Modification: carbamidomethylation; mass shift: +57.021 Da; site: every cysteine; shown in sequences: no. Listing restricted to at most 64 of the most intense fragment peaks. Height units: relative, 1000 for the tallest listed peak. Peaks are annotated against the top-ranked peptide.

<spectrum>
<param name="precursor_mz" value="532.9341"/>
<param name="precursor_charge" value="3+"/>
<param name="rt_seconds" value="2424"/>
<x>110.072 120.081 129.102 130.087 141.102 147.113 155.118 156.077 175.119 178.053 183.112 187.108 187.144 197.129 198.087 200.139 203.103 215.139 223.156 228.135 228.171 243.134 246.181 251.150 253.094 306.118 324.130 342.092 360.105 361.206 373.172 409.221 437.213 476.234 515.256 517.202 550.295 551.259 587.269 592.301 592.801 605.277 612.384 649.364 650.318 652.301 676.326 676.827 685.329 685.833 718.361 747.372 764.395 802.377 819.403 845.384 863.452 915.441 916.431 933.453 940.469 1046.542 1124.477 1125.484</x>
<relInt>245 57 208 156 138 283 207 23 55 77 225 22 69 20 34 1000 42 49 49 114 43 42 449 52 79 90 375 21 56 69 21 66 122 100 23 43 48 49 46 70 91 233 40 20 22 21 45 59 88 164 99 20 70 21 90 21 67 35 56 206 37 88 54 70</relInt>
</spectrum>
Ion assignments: {"147.113": "y1", "246.181": "y2", "361.206": "y3", "476.234": "y4", "605.277": "y5", "718.361": "y6", "819.403": "y7", "933.453": "y8", "1046.542": "y9", "592.301": "y10^2+", "685.329": "y12^2+", "228.135": "b2", "551.259": "b5", "129.102": "y1-18", "130.087": "y1-17", "228.171": "y2-18", "587.269": "y5-18", "802.377": "y7-17", "915.441": "y8-18", "916.431": "y8-17", "515.256": "y9-17^2+", "676.326": "y12-18^2+", "676.827": "y12-17^2+", "200.139": "a2", "187.144": "TL-28 internal", "197.129": "TL-18 internal", "215.139": "TL internal", "223.156": "HI-28 internal", "243.134": "LE internal", "251.150": "HI internal", "253.094": "DH internal", "324.130": "ADH internal", "342.092": "EDD-18 internal", "360.105": "EDD internal", "437.213": "IADH internal", "110.072": "H immonium", "592.801": "y10^2+ iso1"}
Proposed peptide: NIADHINTLEDDVK
Assignment confidence: confident, 99%
Modifications: none
Molecular formula: C67H109N19O26
Monoisotopic mass: 1595.7791 Da
Explained intensity: 74%
Bond coverage: 11 of 13
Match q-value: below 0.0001
Neutral mass: 1595.780 Da
Residues whose order the peaks leave open: N1-I2, A3-D4

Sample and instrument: This sample is of Amycolatopsis mediterranei S699 origin. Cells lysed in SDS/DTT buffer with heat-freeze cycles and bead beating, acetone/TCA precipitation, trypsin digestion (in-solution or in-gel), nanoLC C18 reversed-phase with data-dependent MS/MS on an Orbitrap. Experimental condition: material: cells. Enzyme: trypsin. MS instrument: Q Exactive.